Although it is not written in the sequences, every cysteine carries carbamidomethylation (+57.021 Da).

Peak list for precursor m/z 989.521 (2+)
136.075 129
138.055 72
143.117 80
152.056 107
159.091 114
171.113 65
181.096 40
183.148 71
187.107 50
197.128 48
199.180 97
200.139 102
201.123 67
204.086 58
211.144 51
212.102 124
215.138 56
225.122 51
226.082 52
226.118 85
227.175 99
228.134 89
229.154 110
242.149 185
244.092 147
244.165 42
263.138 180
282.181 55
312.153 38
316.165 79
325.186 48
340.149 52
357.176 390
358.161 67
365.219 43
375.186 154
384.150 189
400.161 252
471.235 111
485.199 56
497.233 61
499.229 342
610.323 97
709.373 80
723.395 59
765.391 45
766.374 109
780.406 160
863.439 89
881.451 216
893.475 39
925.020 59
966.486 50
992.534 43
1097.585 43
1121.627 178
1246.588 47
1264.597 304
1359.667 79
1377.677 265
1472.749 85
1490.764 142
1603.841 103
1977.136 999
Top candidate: FDHVPLATPNGDILIQDL
Assignment confidence: very high, 99%
Could also be: none close
Modifications: none; Elemental formula: C90H140N22O28; Calculated monoisotopic mass: 1977.0207 Da; Explained intensity: 44%; Bonds covered: 9 of 17; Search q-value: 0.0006; Protein: ATP-binding cassette sub-family D member 3 (Abcd3, P55096); Position in protein: 442-459; Organism: Mus musculus; Observed mass: 1977.027 Da
Interpreted peaks: PLA internal at 282.181; y3-18 at 357.176; y3-17 at 358.161; y3 at 375.186; PNGD internal at 384.150; b3 at 400.161; a4 at 471.235; PNGDI internal at 497.233; b4 at 499.229; PNGDIL internal at 610.323; b6 at 709.373; b7 at 780.406; b8-18 at 863.439; b8 at 881.451; y10 at 1097.585; b12-18 at 1246.588; b12 at 1264.597; b13-18 at 1359.667; b13 at 1377.677; b14-18 at 1472.749; b14 at 1490.764; b15 at 1603.841

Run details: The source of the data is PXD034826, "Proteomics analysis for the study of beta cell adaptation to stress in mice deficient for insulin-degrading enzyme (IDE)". The sample is from Mus musculus. Recorded for this sample: strain: NOD; material: pancreatic islets. Enzyme: trypsin. MS/MS acquired on timsTOF. These are deconvoluted peaks, so an ion of higher charge, the precursor included, can appear at its 1+ m/z.